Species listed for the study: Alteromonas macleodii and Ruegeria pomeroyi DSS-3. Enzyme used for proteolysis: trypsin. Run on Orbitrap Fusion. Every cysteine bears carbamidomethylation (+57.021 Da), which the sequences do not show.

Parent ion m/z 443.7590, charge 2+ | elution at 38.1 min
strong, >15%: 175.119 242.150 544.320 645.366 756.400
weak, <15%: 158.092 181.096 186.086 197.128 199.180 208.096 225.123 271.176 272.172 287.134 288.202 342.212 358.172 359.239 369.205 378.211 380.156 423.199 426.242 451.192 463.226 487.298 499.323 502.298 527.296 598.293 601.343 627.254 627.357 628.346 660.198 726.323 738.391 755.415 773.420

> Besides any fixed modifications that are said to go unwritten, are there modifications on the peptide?
None to report.

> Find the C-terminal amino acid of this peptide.
Arginine [R].

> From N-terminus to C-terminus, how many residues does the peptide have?
8 residues in total.

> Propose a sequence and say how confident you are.
  LQTGQAIR (prob. 0.99)

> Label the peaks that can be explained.
645.366 is y6, 544.320 is y5, 175.119 is y1, 242.150 is b2, 756.400 is y7-NH3, 288.202 is y2, 225.123 is b2-NH3, 378.211 is y7-H2O^2, 359.239 is y3, 773.420 is y7, 287.134 is internal QTG, 358.172 is internal TGQA, 158.092 is y1-NH3, 271.176 is y2-NH3, 755.415 is y7-H2O, 487.298 is y4, 628.346 is y6-NH3, 627.357 is y6-H2O, 186.086 is internal GQ, 342.212 is y3-NH3, 527.296 is y5-NH3

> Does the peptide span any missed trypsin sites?
It has none.

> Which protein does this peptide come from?
D-lactate dehydrogenase (cytochrome) (SPO0634, Q5LVR6, Ruegeria pomeroyi), residues 29 to 36.

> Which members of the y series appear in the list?
y1, y2, y3, y4, y5, y6 and y7.